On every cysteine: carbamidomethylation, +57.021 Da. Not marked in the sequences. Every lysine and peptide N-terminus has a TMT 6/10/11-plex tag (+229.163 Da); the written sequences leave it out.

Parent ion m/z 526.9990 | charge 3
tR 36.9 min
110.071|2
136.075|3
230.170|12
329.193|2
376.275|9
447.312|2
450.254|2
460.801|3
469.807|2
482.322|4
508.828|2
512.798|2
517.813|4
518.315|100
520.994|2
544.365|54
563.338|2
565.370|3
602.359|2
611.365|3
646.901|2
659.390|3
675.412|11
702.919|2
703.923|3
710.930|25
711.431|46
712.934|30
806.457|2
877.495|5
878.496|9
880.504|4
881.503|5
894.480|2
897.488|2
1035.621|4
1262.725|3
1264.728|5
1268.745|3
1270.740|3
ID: GYLKDPAK - high, 99%
Modifications: only the fixed ones | Monoisotopic mass: 1577.9750 Da | Bond coverage: 7 of 7 | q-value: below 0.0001 | From protein: Long-chain-fatty-acid--CoA ligase (ACSL1, A0ABI7X0R7) | Position in protein: 544-551 | Species: Felis catus
What each peak is:
110.071|2 [?]
136.075|3 [imm Y]
230.170|12 [cleaved tag]
329.193|2 [?]
376.275|9 [y1]
447.312|2 [y2]
450.254|2 [b2]
460.801|3 [b4 2+]
469.807|2 [?]
482.322|4 [?]
508.828|2 [y5 2+]
512.798|2 [?]
517.813|4 [?]
518.315|100 [b5 2+]
520.994|2 [precursor-H2O 3+]
544.365|54 [y3]
563.338|2 [b3]
565.370|3 [y6 2+]
602.359|2 [b7 2+]
611.365|3 [?]
646.901|2 [y7 2+]
659.390|3 [y4]
675.412|11 [?]
702.919|2 [?]
703.923|3 [?]
710.930|25 [?]
711.431|46 [?]
712.934|30 [?]
806.457|2 [?]
877.495|5 [?]
878.496|9 [?]
880.504|4 [?]
881.503|5 [?]
894.480|2 [?]
897.488|2 [?]
1035.621|4 [b5]
1262.725|3 [?]
1264.728|5 [?]
1268.745|3 [?]
1270.740|3 [?]

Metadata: The sample was prepared from Felis catus. The sample: material: kidney cortex. enzyme=trypsin. Mass spectrometer: Orbitrap Fusion Lumos.